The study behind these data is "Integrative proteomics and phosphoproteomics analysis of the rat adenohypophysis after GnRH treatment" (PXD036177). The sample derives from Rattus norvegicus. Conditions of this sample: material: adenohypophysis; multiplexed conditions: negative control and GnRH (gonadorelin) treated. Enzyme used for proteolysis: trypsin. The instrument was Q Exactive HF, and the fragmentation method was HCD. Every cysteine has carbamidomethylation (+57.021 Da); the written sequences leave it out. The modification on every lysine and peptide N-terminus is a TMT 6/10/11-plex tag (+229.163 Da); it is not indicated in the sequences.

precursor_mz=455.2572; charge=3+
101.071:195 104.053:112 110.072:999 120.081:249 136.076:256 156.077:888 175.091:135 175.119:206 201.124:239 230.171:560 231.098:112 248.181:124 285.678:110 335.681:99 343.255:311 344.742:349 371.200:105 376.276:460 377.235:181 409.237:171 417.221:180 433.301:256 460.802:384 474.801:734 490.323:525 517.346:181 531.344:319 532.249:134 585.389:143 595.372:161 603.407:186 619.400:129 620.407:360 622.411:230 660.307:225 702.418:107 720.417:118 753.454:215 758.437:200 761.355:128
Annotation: y1 175.119, y3 417.221, y4 532.249, y6 660.307, y7 761.355, b1 377.235, b2 490.323, b3 603.407, imm. Q 101.071, imm. F 120.081, whole tag 230.171
Call: FLITGADQNR
Certainty: near certain, 99%
Molecular formula: C57[13C]4H99N16[15N]O18; Calculated monoisotopic mass: 1362.7459 Da; Precursor error: +2.9 ppm; Explained intensity: 26%; Bond coverage: 7 of 9; Protein's organism: Rattus norvegicus; Neutral mass: 1362.750 Da; Residues the ladder does not order: G5-A6, Q8-N9